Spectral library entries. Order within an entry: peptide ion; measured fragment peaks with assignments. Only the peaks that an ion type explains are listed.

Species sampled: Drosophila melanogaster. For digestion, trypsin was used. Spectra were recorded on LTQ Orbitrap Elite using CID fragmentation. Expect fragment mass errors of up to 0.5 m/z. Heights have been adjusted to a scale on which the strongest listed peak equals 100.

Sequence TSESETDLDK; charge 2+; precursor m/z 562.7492
171.1 (7) [b2-18]
189.1 (16) [b2]
244.3 (12) [y2-18]
262.2 (4) [y2]
300.3 (21) [b3-18]
375.4 (9) [y3]
459.8 (9) [y8-18^2+]
490.4 (23) [y4]
503.4 (14) [y9-18^2+]
512.4 (11) [y9^2+]
516.3 (13) [b5-18]
591.4 (30) [y5]
720.6 (23) [y6]
789.5 (9) [y7-18]
807.5 (100) [y7]
808.6 (4) [y7 isotope]
936.5 (88) [y8]
937.5 (11) [y8 isotope]
960.6 (6) [b9-18]
1005.6 (5) [y9-18]
1023.7 (7) [y9]
Estimated confidence: 0.99

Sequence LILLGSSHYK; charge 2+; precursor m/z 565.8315
199.2 (30) [a2]
227.2 (26) [b2]
310.4 (4) [y2]
322.3 (2) [b3-18]
340.5 (19) [b3]
425.4 (6) [a4]
452.8 (21) [y8^2+]
453.5 (9) [b4]
517.4 (3) [y4-17]
534.5 (7) [y4]
621.4 (13) [y5]
622.5 (2) [y5 isotope]
660.4 (4) [y6-18]
678.4 (100) [y6]
679.4 (19) [y6 isotope]
791.5 (47) [y7]
792.5 (9) [y7 isotope]
821.6 (4) [b8]
904.7 (52) [y8]
905.7 (12) [y8 isotope]
984.7 (3) [b9]
Estimated confidence: 0.99

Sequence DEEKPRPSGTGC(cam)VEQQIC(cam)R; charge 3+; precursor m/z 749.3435
335.4 (5) [y2]
374.3 (3) [b3]
448.5 (4) [y3]
576.4 (9) [y4]
668.2 (9) [y17^3+]
687.4 (6) [y5-17]
704.5 (20) [y5]
772.0 (3) [b14^2+]
833.5 (19) [y6]
834.6 (13) [y6 isotope]
873.2 (100) [y15^2+]
936.9 (13) [y16^2+]
1092.7 (4) [y8]
Estimated confidence: 0.99